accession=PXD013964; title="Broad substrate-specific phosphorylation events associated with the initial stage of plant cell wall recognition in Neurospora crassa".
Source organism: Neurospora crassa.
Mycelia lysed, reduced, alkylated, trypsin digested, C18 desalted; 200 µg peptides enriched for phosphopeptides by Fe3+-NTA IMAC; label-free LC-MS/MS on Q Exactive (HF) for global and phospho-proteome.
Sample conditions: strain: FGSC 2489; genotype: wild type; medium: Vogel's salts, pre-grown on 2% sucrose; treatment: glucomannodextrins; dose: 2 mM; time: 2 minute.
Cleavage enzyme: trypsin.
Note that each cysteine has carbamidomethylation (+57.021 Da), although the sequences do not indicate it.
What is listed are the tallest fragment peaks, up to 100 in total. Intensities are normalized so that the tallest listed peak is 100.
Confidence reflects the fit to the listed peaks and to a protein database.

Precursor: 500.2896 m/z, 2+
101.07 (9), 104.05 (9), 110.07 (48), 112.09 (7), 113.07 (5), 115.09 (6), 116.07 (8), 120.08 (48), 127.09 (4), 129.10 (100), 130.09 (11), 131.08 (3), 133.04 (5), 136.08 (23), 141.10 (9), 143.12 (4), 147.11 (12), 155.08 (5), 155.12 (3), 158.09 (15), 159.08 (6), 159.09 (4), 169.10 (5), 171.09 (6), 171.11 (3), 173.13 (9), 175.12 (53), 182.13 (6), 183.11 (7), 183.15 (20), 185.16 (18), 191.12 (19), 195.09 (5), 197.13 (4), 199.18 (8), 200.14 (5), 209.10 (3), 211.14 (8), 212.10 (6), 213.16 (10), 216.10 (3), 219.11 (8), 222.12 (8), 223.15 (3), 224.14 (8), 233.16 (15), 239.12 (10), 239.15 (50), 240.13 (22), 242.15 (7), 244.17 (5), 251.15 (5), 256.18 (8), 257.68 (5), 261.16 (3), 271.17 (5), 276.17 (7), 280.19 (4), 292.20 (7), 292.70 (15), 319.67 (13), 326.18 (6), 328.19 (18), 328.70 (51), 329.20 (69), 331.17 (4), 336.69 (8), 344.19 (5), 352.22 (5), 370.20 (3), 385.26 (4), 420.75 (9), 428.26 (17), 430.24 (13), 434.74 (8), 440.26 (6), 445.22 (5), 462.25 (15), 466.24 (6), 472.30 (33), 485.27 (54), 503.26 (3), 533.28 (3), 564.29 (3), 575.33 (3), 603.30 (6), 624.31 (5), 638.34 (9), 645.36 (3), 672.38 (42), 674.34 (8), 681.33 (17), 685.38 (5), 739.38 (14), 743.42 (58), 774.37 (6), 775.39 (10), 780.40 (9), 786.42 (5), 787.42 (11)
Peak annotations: y1 at 175.12 | y3 at 466.24 | y4 at 603.30 | y5 at 674.34 | y6 at 787.42 | b2 at 213.16 | y1-17 at 158.09 | a2 at 185.16 | immonium Q at 101.07 | immonium H at 110.07 | immonium R-17 at 112.09 | immonium Y at 136.08
Rank 1: LVLAHYQR
Assignment confidence: very strong
Not ruled out: n/a
Mods: none; Molecular formula: C46H74N14O11; Theoretical neutral mass: 998.5661 Da; Error: -1.5 ppm; Explained intensity: 16%; Organism: Neurospora crassa